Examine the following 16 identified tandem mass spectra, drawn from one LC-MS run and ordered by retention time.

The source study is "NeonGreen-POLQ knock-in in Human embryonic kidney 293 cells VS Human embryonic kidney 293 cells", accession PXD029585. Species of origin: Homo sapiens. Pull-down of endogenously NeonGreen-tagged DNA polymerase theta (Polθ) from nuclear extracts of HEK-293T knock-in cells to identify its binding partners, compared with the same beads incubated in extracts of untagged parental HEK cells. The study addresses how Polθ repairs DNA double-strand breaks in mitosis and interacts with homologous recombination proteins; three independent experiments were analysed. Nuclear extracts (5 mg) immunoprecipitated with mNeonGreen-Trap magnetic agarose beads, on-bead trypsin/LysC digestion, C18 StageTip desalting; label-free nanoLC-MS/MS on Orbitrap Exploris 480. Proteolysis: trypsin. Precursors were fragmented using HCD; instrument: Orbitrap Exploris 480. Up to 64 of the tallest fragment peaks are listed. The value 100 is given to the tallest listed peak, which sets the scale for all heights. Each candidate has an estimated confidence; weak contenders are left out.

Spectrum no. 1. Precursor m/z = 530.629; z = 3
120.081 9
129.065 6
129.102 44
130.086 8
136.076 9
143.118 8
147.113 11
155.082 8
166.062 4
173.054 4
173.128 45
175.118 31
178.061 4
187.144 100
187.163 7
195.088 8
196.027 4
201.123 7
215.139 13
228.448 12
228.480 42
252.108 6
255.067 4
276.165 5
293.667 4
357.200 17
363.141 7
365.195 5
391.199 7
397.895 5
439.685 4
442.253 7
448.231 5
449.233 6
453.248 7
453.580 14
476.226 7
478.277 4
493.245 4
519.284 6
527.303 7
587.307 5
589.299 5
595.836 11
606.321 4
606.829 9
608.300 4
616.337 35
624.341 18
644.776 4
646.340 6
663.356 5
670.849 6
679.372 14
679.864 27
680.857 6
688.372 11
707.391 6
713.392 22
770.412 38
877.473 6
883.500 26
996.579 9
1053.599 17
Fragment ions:
int GP: 155.082
y1: 175.118
a2: 187.144
int GH: 195.088
b2: 215.139
int GHG: 252.108
y6++: 357.200
y3: 391.199
y8++: 442.253
y4: 519.284
y10++: 527.303
y11++: 595.836
y5: 616.337
y12++: 624.341
y13-H2O++: 679.372
y13-NH3++: 679.864
y13++: 688.372
b7: 707.391
y6: 713.392
y7: 770.412
b9: 877.473
y8: 883.500
y9: 996.579
y10: 1053.599
Call: TIQGHGLLGPPKSER (confident)
Explained intensity: 56%; Backbone bonds with an ion: 12 of 14; Source protein: Zinc finger protein 362 (ZNF362, Q5T0B9); Taxon: Homo sapiens; Observed mass: 1588.865 Da

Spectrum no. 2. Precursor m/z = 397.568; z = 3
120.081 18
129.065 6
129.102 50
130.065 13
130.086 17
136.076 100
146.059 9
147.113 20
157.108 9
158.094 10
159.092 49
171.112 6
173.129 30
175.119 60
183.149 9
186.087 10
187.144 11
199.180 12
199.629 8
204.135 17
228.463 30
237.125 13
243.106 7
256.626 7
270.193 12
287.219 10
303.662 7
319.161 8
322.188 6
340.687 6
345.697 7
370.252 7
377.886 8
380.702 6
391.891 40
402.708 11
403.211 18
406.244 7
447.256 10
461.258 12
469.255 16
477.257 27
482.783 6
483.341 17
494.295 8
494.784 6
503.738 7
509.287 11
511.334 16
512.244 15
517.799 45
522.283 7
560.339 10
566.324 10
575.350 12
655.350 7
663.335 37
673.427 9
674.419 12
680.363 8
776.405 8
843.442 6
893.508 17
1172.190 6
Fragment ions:
Imm-Y: 136.076
y1-H2O: 157.108
y1-NH3: 158.094
Imm-W: 159.092
y1: 175.119
b3++: 199.629
b2: 270.193
y4++: 340.687
a3: 370.252
precursor-NH3+++: 391.891
y6++: 461.258
y3-NH3: 477.257
a4: 483.341
y7-NH3++: 509.287
b4: 511.334
y7++: 517.799
y4-NH3: 663.335
y4: 680.363
Call: RLQIWYRR (confident)
Explained intensity: 47%; Backbone bonds with an ion: 5 of 7; Source protein: NADH dehydrogenase [ubiquinone] iron-sulfur protein 7, mitochondrial (NDUFS7, O75251); Taxon: Homo sapiens; Observed mass: 1189.682 Da
Probably co-isolated: IGQGYLIKDGK (3+), giving y1 147.113, b2 171.112, y2 204.135, y3 319.161, y4 447.256, y5 560.339, y6 673.427, y8 893.508

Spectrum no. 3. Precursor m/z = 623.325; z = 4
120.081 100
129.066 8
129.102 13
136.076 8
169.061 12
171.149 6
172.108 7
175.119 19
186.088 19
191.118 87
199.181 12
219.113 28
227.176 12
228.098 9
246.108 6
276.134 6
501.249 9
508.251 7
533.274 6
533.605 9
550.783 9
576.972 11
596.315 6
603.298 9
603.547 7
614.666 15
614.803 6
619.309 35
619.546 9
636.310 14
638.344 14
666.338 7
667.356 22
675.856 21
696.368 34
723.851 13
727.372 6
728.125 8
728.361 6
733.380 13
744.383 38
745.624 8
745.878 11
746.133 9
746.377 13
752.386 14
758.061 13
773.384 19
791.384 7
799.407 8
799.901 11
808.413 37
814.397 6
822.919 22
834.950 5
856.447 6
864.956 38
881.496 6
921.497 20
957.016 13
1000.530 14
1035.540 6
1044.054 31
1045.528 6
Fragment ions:
Imm-F: 120.081
Imm-Y: 136.076
y1: 175.119
int GQ: 186.088
a2: 191.118
int LL-CO: 199.181
b2: 219.113
int LL: 227.176
int SSA-H2O: 228.098
int SSA: 246.108
b3: 276.134
y8++: 501.249
y9++: 550.783
y14+++: 576.972
y15+++: 614.666
y10++: 619.309
y16+++: 638.344
y17+++: 667.356
y11++: 675.856
y18+++: 696.368
y12++: 744.383
y20+++: 758.061
y13-H2O++: 799.407
y13-NH3++: 799.901
y13++: 808.413
y14-NH3++: 856.447
y14++: 864.956
y15++: 921.497
y16++: 957.016
y17++: 1000.530
y18-NH3++: 1035.540
y18++: 1044.054
Call: AFGQSSALLQHLHVHSGERPYR (confident)
Explained intensity: 70%; Backbone bonds with an ion: 14 of 21; Source protein: Zinc finger protein 358 (ZNF358, Q9NW07); Taxon: Homo sapiens; Observed mass: 2489.271 Da

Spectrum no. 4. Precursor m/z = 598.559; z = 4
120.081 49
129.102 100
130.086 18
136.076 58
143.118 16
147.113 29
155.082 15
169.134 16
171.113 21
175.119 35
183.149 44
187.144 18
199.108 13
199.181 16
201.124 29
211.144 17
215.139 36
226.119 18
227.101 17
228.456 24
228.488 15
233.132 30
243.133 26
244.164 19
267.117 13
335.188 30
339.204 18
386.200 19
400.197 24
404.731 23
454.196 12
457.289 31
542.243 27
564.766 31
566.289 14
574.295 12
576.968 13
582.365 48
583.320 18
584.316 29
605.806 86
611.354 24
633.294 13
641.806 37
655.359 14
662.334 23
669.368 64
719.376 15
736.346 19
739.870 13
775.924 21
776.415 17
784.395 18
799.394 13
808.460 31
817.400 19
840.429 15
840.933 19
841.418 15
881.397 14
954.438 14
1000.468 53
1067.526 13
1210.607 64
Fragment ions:
y1-H2O: 129.102
y1-NH3: 130.086
y1: 147.113
a2: 201.124
y2: 244.164
b3-H2O: 339.204
y7++: 404.731
b9++: 564.766
y5: 582.365
b11-NH3++: 633.294
b11++: 641.806
b13-H2O++: 739.870
y7: 808.460
Call: DLKENREENPGLTSPEPQLPK (probable)
Explained intensity: 24%; Backbone bonds with an ion: 6 of 20; Source protein: Zinc finger and SCAN domain-containing protein 5A (ZSCAN5A, Q9BUG6); Taxon: Homo sapiens; Observed mass: 2390.207 Da
Probably co-isolated: LGENGLPISEDPDGPRK (3+), giving b2 171.113, y4 457.289, y6 669.368, y7 784.395, y9 1000.468, y11 1210.607

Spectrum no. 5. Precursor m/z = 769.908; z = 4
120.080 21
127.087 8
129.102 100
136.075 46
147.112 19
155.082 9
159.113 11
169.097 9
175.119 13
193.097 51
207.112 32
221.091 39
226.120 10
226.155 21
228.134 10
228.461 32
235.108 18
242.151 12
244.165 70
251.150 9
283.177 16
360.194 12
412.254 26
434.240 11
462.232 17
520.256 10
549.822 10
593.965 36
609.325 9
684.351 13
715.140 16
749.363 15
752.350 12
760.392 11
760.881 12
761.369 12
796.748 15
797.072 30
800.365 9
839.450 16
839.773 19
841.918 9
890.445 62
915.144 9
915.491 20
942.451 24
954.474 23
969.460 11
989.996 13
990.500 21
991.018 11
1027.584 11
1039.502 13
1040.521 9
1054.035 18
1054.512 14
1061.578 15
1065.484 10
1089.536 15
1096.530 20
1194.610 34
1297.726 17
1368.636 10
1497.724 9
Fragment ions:
int PG-CO: 127.087
y1-H2O: 129.102
Imm-Y: 136.075
y1: 147.112
int PG: 155.082
int AP: 169.097
a2: 193.097
b2: 221.091
int GAP: 226.120
y2-H2O: 226.155
int GAV: 228.134
int LGA: 242.151
y2: 244.165
int PGK: 283.177
y4: 412.254
a5: 434.240
b5: 462.232
y10++: 520.256
b12++: 549.822
y18+++: 593.965
y15++: 749.363
y26+++: 796.748
y27+++: 839.450
y17++: 841.918
y18++: 890.445
y30+++: 915.144
y9: 942.451
y20++: 954.474
y21++: 989.996
y21++ 13C: 990.500
b11: 1027.584
y10: 1039.502
y23++: 1054.035
y24++: 1089.536
y11: 1096.530
y26++: 1194.610
b15: 1297.726
y15: 1497.724
Call: GYLGAVKPLAGAAGAPGKGSEKGPPNGMMPAPK (confident)
Explained intensity: 69%; Backbone bonds with an ion: 19 of 32; Source protein: E3 SUMO-protein ligase CBX4 (CBX4, O00257); Taxon: Homo sapiens; Observed mass: 3075.603 Da

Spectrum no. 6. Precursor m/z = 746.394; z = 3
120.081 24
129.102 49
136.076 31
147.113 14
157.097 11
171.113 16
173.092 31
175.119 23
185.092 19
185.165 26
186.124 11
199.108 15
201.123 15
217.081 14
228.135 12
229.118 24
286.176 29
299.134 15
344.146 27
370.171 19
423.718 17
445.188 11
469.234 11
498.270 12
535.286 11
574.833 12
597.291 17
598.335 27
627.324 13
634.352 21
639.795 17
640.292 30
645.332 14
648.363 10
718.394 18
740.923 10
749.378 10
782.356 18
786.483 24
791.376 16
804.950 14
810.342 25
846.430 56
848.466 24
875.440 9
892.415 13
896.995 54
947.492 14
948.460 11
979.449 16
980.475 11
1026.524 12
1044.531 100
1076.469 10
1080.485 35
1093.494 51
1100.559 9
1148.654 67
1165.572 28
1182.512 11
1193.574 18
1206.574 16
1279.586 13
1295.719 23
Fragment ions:
Imm-F: 120.081
y1: 175.119
a2: 201.123
b2: 229.118
b3: 344.146
int PSGAG: 370.171
b4: 445.188
int PSGAGK: 498.270
y11++: 574.833
y12++: 648.363
y14++: 740.923
y7: 786.483
y16++: 804.950
y17++: 848.466
y18++: 896.995
y11: 1148.654
y12: 1295.719
Call: LDDTPSGAGKFPAGHSVIQLAR (probable)
Explained intensity: 28%; Backbone bonds with an ion: 10 of 21; Source protein: Chromobox protein homolog 8 (CBX8, Q9HC52); Taxon: Homo sapiens; Observed mass: 2236.160 Da
Probably co-isolated: YNRFSGGPSNLPTPDVTTGTR (3+), giving y5 535.286, y6 634.352, y7 749.378, b7 782.356, y8 846.430, y10 1044.531, b10 1080.485, b11 1193.574

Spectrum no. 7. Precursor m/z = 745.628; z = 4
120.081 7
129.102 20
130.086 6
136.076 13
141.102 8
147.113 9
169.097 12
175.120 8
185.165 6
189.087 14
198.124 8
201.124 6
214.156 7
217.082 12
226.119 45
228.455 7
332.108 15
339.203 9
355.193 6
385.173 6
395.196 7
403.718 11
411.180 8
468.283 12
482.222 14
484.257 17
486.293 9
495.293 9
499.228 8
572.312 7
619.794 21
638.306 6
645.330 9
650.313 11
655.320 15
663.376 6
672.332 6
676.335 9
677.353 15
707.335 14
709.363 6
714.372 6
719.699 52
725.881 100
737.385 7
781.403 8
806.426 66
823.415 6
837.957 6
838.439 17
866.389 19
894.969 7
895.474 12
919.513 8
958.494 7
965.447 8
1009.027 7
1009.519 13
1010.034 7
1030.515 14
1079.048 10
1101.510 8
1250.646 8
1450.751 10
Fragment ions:
int PA-CO: 141.102
int PA: 169.097
y1: 175.120
int SE-CO: 189.087
int PQ-CO: 198.124
int SE: 217.082
int PQ: 226.119
int PQL: 339.203
y7++: 355.193
int PSEA: 385.173
int PPEA: 395.196
y8++: 403.718
int PPSEA: 482.222
y14+++: 484.257
int PQLGV: 495.293
b5: 499.228
y6: 572.312
b7-NH3: 638.306
int PPEAHL: 645.330
b7: 655.320
y13++: 677.353
y7: 709.363
y21+++: 719.699
y14++: 725.881
y15-NH3++: 781.403
y8: 806.426
b9: 823.415
y16++: 838.439
y9: 919.513
y20++: 1030.515
y21++: 1079.048
y14: 1450.751
Call: GCPQLGVPAPPSEAPQPPEAHLPHSAAPAR (probable)
Explained intensity: 64%; Backbone bonds with an ion: 12 of 29; Source protein: DNA-directed RNA polymerase, mitochondrial (POLRMT, O00411); Taxon: Homo sapiens; Observed mass: 2978.483 Da

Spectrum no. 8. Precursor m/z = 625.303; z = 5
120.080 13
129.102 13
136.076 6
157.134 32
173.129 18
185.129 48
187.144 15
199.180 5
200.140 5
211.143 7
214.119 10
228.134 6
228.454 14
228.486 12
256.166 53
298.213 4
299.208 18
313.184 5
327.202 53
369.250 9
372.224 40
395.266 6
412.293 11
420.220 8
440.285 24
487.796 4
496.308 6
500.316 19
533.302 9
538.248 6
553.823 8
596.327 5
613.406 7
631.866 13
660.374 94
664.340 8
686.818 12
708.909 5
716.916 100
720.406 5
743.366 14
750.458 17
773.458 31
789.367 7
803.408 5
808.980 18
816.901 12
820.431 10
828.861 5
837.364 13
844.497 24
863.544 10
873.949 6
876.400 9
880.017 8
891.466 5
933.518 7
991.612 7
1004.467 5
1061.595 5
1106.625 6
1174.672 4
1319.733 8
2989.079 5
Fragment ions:
Imm-F: 120.080
Imm-Y: 136.076
y11++: 538.248
b11++: 686.818
b12++: 743.366
y7: 789.367
b13++: 816.901
y8: 876.400
y10: 1004.467
Call: DKANMQHRYVELFLNSTAGASGGAYEHR (probable)
Explained intensity: 9%; Backbone bonds with an ion: 7 of 27; Source protein: Heterogeneous nuclear ribonucleoprotein H (HNRNPH1, P31943); Taxon: Homo sapiens; Observed mass: 3121.479 Da
Probably co-isolated: LAAAILGGVDQIHIKPGAK (3+), giving b2 185.129, b3 256.166, b4 327.202, y4 372.224, b5 440.285, y5 500.316, y6 613.406, y7 750.458, y8 863.544, y10 1106.625

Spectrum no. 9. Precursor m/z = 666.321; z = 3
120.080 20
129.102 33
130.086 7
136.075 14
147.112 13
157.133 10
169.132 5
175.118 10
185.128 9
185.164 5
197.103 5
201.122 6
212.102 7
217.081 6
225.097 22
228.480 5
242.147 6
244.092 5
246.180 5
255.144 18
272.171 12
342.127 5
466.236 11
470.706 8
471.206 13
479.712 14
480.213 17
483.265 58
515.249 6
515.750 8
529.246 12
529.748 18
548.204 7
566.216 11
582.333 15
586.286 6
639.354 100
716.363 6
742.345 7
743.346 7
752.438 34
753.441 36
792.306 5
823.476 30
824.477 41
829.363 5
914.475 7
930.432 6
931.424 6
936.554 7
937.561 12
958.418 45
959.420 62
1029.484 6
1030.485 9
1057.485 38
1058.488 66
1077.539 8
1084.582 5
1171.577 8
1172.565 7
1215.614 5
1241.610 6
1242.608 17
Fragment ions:
Imm-F: 120.080
y1-H2O: 129.102
y1-NH3: 130.086
Imm-Y: 136.075
y1: 147.112
a2: 197.103
b2: 225.097
y2: 246.180
b5-H2O: 548.204
b5: 566.216
y12++: 716.363
b7: 792.306
y8: 914.475
y16++: 930.432
y9: 1077.539
Call: HSPEDPEKYSCFALFVK (probable)
Explained intensity: 16%; Backbone bonds with an ion: 8 of 16; Source protein: DNA-dependent protein kinase catalytic subunit (PRKDC, P78527); Taxon: Homo sapiens; Observed mass: 1995.941 Da

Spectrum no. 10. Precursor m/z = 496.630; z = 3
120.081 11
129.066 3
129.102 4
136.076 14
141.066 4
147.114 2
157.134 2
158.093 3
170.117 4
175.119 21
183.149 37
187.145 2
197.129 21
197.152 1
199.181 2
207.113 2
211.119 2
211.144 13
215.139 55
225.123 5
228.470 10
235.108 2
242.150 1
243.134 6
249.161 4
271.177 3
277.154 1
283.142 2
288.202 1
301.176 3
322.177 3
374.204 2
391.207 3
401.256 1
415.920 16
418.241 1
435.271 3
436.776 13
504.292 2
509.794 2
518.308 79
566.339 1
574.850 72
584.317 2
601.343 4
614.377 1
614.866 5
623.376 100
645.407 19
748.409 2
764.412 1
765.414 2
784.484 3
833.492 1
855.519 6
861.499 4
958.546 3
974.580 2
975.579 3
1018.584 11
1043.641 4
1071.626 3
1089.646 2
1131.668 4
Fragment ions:
Imm-F: 120.081
Imm-Y: 136.076
y1-NH3: 158.093
y1: 175.119
int LP-CO: 183.149
int YA-CO: 207.113
int LP: 211.144
a2: 215.139
b2-H2O: 225.123
int YA: 235.108
b2: 243.134
int LY-CO: 249.161
y2-NH3: 271.177
int LY: 277.154
y2: 288.202
b3-H2O: 322.177
int YAR: 391.207
y6++: 401.256
y10+++: 415.920
y3-NH3: 418.241
y3: 435.271
y7++: 436.776
int LYAR: 504.292
y8-NH3++: 509.794
y8++: 518.308
y9-NH3++: 566.339
y9++: 574.850
int PLYAR: 601.343
y10-NH3++: 614.866
y10++: 623.376
y5: 645.407
y6-NH3: 784.484
y7-NH3: 855.519
y8-NH3: 1018.584
y9-NH3: 1131.668
Call: ELPLYARPIFLR (confident)
Explained intensity: 85%; Backbone bonds with an ion: 9 of 11; Source protein: Long-chain fatty acid transport protein 4 (SLC27A4, Q6P1M0); Taxon: Homo sapiens; Observed mass: 1486.868 Da

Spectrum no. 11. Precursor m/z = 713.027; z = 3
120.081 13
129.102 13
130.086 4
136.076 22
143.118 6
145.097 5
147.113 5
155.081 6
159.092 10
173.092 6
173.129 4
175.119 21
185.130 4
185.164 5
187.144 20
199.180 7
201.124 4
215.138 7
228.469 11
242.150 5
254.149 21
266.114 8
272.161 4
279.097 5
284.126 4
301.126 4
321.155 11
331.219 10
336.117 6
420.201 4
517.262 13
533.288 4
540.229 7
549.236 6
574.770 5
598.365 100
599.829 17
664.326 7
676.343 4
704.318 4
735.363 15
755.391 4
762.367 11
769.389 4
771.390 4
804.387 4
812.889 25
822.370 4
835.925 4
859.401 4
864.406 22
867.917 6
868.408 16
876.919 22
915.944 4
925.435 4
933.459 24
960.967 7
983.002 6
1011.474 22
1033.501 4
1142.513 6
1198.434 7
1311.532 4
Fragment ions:
Imm-F: 120.081
Imm-Y: 136.076
a2: 145.097
b2-H2O: 155.081
b2: 173.092
y1: 175.119
b3-H2O: 254.149
b3: 272.161
y2: 331.219
y8++: 517.262
y9++: 574.770
y11-NH3++: 704.318
y12++: 762.367
y6: 771.390
y13++: 812.889
y14-H2O++: 867.917
y14-NH3++: 868.408
y14++: 876.919
y15++: 933.459
y16++: 983.002
Call: ATVLQTVFEDYVHSSERR (confident)
Explained intensity: 37%; Backbone bonds with an ion: 10 of 17; Source protein: ATP-dependent DNA helicase DDX31 (DDX31, Q9H8H2); Taxon: Homo sapiens; Observed mass: 2136.059 Da

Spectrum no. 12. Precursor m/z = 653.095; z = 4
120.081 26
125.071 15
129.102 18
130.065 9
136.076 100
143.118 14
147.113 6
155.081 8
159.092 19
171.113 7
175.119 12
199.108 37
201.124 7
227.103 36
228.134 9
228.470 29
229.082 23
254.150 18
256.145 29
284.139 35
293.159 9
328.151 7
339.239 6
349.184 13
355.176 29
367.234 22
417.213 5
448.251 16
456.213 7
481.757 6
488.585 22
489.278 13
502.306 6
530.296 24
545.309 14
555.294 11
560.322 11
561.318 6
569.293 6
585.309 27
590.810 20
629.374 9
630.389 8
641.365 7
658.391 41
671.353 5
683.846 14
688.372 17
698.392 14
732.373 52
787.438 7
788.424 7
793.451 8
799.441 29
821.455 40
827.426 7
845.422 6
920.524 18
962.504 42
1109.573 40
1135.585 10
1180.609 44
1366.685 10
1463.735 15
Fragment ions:
Imm-F: 120.081
Imm-Y: 136.076
int PG: 155.081
Imm-W: 159.092
y1: 175.119
int PE-CO: 199.108
int PE: 227.103
int PGV: 254.150
int PW-CO: 256.145
int PW: 284.139
y5++: 293.159
y3: 349.184
int PWA: 355.176
int PGVI: 367.234
int YPGV: 417.213
y4: 448.251
y8++: 481.757
y12+++: 488.585
int PGVIY: 530.296
b5: 545.309
y9++: 555.294
y5: 585.309
y10++: 590.810
b6-NH3: 641.365
b6: 658.391
y11++: 683.846
y6: 698.392
y12++: 732.373
y7: 799.441
b7: 821.455
y14++: 845.422
b8: 920.524
y8: 962.504
y9: 1109.573
y10: 1180.609
y11: 1366.685
y12: 1463.735
Call: KYPGVIYVPEPWAFYTLHVSSR (confident)
Explained intensity: 77%; Backbone bonds with an ion: 15 of 21; Source protein: Ceroid-lipofuscinosis neuronal protein 6 (CLN6, Q9NWW5); Taxon: Homo sapiens; Observed mass: 2608.351 Da

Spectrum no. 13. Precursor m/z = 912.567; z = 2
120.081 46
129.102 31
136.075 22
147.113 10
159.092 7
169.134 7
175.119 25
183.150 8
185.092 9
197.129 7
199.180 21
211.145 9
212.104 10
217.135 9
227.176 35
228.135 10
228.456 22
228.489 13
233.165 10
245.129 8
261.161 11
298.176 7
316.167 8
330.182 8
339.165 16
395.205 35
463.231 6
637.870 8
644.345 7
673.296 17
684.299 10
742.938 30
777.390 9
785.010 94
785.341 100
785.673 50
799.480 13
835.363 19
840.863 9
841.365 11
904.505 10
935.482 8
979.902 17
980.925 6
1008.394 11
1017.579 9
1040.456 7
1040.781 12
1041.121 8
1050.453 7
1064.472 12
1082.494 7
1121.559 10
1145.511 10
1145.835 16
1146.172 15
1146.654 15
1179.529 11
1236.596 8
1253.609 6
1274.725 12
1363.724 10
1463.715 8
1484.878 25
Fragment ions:
y1-H2O: 129.102
y1: 147.113
a2: 199.180
b2: 227.176
y11++: 637.870
y13++: 742.938
y14++: 799.480
y8: 904.505
y9: 1017.579
y10: 1146.654
y11: 1274.725
y13: 1484.878
Call: LILPLKEILQNTTSLK (probable)
Explained intensity: 21%; Backbone bonds with an ion: 7 of 15; Source protein: Small subunit processome component 20 homolog (UTP20, O75691); Taxon: Homo sapiens; Observed mass: 1823.119 Da

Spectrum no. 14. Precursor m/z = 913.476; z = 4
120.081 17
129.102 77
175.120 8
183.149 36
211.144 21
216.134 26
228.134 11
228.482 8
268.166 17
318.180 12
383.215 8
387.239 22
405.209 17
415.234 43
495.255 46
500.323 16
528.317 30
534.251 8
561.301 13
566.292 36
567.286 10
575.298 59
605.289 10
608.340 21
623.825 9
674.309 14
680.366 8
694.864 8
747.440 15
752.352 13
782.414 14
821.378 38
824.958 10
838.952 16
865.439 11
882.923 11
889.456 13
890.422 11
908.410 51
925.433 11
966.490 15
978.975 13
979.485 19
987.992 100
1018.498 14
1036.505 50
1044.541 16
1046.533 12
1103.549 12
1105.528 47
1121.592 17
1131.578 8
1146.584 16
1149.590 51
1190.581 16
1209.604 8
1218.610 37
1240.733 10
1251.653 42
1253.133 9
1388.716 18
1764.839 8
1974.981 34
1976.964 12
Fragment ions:
Imm-F: 120.081
y1-H2O: 129.102
int IP-CO: 183.149
int IP: 211.144
int SK: 216.134
int PIG: 268.166
y3: 318.180
y4: 405.209
int PIGF: 415.234
int PIGFI: 528.317
y5: 534.251
b10-H2O++: 566.292
b10++: 575.298
y6: 605.289
b11++: 623.825
b6: 674.309
b12++: 680.366
y7: 752.352
b14++: 782.414
b7: 821.378
b15++: 838.952
y8: 865.439
y17++: 882.923
b8: 908.410
y9: 966.490
y19-NH3++: 979.485
y19++: 987.992
b9-H2O: 1018.498
b9: 1036.505
y20++: 1044.541
y10: 1103.549
a10: 1121.592
b10-H2O: 1131.578
y22++: 1146.584
b10: 1149.590
y11: 1190.581
y24++: 1251.653
y17: 1764.839
y19: 1974.981
Call: RTDEATFSKIPIGFIPLGETSSLSHTLFAESGNK (confident)
Explained intensity: 72%; Backbone bonds with an ion: 19 of 33; Source protein: Acylglycerol kinase, mitochondrial (AGK, Q53H12); Taxon: Homo sapiens; Observed mass: 3649.875 Da

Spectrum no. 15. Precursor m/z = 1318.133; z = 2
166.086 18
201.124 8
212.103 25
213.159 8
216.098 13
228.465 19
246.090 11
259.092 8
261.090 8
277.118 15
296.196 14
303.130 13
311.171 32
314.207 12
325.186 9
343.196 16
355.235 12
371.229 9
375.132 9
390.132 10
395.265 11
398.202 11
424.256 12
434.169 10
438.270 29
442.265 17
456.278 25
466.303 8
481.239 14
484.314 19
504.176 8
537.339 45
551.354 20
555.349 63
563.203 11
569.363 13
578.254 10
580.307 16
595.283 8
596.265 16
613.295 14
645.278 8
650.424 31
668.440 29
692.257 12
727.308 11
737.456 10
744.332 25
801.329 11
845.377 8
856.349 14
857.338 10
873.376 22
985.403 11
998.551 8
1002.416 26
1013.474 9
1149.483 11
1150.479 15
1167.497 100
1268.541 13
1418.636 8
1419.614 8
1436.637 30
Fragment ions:
y1: 166.086
int VT: 201.124
int NP: 212.103
b2: 213.159
int SQ: 216.098
int NM: 246.090
int EE: 259.092
int ME: 261.090
y2-H2O: 277.118
b3-H2O: 296.196
int STN: 303.130
int PNV: 311.171
b3: 314.207
int TVAA: 343.196
int VAAI: 355.235
int VTVA: 371.229
int NME: 375.132
int MEE: 390.132
b4-H2O: 395.265
int PNVS: 398.202
int STNM: 434.169
b5-H2O: 466.303
int PATPN: 481.239
b5: 484.314
int NMEE: 504.176
b6-H2O: 537.339
b6: 555.349
int PATPNV: 580.307
int PNVSTN: 613.295
b7-H2O: 650.424
b7: 668.440
b8-H2O: 737.456
y7: 857.338
b10: 998.551
y10-H2O: 1149.483
y10-NH3: 1150.479
y10: 1167.497
y11: 1268.541
y13-H2O: 1418.636
y13-NH3: 1419.614
y13: 1436.637
Call: IVTVAAISQDSNPATPNVSTNMEEF (probable)
Explained intensity: 68%; Backbone bonds with an ion: 11 of 24; Source protein: Transcription factor Sp4 (SP4, Q02446); Taxon: Homo sapiens; Observed mass: 2634.251 Da

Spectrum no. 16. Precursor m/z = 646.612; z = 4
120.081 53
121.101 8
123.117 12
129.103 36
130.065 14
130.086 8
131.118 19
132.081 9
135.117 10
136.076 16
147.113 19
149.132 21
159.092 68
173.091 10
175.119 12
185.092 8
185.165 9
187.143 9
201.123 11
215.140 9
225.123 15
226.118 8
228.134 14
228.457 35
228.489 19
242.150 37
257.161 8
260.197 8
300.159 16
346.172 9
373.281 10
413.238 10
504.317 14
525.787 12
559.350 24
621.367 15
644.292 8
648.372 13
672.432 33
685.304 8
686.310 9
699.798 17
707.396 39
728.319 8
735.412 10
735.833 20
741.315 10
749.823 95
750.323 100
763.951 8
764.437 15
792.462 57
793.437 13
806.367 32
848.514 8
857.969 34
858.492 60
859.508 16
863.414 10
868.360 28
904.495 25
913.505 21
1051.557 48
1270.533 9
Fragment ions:
y1: 175.119
b2: 228.134
y10++: 621.367
y12++: 707.396
y15++: 857.969
Call: VQVLTAGSLMGLGDIISQQLVERR (probable)
Explained intensity: 8%; Backbone bonds with an ion: 5 of 23; Source protein: Mitochondrial inner membrane protein Mpv17 (MPV17, P39210); Taxon: Homo sapiens; Observed mass: 2582.419 Da